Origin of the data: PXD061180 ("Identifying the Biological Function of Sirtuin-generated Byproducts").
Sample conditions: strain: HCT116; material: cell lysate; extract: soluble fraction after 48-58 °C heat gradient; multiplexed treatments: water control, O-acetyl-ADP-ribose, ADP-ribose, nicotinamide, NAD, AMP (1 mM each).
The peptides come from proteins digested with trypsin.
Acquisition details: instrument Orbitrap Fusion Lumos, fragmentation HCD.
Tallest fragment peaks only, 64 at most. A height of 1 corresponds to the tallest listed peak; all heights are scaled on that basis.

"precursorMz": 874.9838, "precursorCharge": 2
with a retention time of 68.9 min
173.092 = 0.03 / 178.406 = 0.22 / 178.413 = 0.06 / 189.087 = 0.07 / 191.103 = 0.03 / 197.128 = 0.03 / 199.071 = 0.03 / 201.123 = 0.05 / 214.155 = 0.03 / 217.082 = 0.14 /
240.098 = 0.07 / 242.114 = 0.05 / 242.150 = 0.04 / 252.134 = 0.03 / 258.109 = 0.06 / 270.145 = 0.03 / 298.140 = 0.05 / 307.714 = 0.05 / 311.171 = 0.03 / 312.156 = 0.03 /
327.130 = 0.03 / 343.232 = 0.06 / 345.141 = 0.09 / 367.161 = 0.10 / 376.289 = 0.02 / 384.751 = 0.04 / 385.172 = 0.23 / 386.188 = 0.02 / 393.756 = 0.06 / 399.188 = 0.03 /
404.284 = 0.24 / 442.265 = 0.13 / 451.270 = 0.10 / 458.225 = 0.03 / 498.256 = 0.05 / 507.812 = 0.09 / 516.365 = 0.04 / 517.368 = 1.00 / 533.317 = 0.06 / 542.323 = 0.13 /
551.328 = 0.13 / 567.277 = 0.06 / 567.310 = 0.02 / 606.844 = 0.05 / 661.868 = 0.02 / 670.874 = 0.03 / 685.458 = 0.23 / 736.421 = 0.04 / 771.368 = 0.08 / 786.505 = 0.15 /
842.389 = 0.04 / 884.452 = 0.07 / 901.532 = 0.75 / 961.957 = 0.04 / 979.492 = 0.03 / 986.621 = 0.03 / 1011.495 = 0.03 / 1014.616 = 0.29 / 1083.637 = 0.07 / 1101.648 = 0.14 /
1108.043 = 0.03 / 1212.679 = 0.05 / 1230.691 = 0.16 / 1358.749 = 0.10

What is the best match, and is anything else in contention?
* [TMTpro]-VIPATDLSEQISTA	99%

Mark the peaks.
y2-H2O = 173.092 | int(ST) = 189.087 | y2 = 191.103 | int(TD-H2O) = 199.071 | int(LS) = 201.123 | int(QI-CO) = 214.155 | int(TD) = 217.082 | int(EQ-H2O) = 240.098 | int(QI) = 242.150 | int(PAT-H2O) = 252.134 | int(EQ) = 258.109 | int(PAT) = 270.145 | int(SEQ-H2O) = 327.130 | int(SEQ) = 345.141 | a1 = 376.289 | int(PATD) = 385.172 | b1 = 404.284 | int(LSEQ) = 458.225 | int(PATDL) = 498.256 | b2 = 517.368 | b4 = 685.458 | b5 = 786.505 | b6 = 901.532 | a7 = 986.621 | b7 = 1014.616 | b8-H2O = 1083.637 | b8 = 1101.648 | b9-H2O = 1212.679 | b9 = 1230.691 | b10 = 1358.749

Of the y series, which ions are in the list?
y2.

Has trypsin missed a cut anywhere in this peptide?
Count: 0.

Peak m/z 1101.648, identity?
mz=1101.648; ion=b8; description=the first 8 residues (VIPATDLS), charge 1+

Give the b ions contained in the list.
b1, b2, b4, b5, b6, b7, b8, b9 and b10.